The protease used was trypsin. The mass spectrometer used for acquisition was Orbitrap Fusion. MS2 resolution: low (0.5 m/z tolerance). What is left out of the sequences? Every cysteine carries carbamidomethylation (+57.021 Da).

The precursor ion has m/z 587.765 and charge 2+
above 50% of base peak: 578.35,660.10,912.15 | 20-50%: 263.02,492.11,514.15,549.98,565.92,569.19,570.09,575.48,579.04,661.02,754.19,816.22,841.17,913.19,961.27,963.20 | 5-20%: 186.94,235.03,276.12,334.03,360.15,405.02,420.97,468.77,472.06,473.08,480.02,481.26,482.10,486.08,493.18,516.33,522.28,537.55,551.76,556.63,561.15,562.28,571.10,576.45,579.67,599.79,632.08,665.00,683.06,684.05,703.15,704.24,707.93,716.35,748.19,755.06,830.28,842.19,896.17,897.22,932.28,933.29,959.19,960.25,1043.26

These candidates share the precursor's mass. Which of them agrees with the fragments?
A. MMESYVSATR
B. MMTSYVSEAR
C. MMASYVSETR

MMASYVSETR, choice C. Matched b and y ions per candidate: 5 for A, 5 for B and 12 for C.

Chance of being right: 99%
Ion assignments: [(276.12, "y2"), (405.02, "y3"), (492.11, "y4"), (754.19, "y6"), (841.17, "y7"), (912.15, "y8"), (1043.26, "y9"), (522.28, "y9^2"), (263.02, "b2"), (334.03, "b3"), (420.97, "b4"), (683.06, "b6"), (235.03, "a2"), (578.35, "precursor-H2O^2"), (493.18, "y4 13C"), (755.06, "y6 13C"), (842.19, "y7 13C"), (913.19, "y8 13C")]